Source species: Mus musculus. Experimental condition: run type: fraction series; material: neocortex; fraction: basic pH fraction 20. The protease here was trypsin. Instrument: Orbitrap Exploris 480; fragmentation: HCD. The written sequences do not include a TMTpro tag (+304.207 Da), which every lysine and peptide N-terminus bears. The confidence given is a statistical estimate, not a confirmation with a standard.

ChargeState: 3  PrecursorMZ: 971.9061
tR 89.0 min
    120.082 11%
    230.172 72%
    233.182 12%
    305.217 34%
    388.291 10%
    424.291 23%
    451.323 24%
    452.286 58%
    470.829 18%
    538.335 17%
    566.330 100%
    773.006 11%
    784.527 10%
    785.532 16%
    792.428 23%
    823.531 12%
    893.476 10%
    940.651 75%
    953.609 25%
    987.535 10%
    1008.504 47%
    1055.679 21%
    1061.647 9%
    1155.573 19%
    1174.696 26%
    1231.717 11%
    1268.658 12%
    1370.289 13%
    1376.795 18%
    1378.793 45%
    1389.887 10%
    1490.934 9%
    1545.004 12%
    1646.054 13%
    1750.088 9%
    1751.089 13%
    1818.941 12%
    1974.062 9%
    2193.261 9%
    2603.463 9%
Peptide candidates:
- FNPETDFLTGKDGKK, confident, 99%
Calculated mass: 2912.6754 Da
Share of listed intensity explained: 70%
Organism: Mus musculus
Neutral mass: 2912.696 Da
Peak labels:
mz,ion
451.323,y1
940.651,y3
470.829,y3²⁺
1055.679,y4
1545.004,y6
773.006,y6²⁺
1646.054,y7
823.531,y7²⁺
953.609,y9²⁺
1061.647,y11²⁺
1174.696,y13²⁺
1231.717,y14²⁺
452.286,b1
566.330,b2
792.428,b4
893.476,b5
1008.504,b6
1155.573,b7
1268.658,b8
1974.062,b12
987.535,b12²⁺
424.291,a1
538.335,a2
120.082,immonium F
305.217,tag ion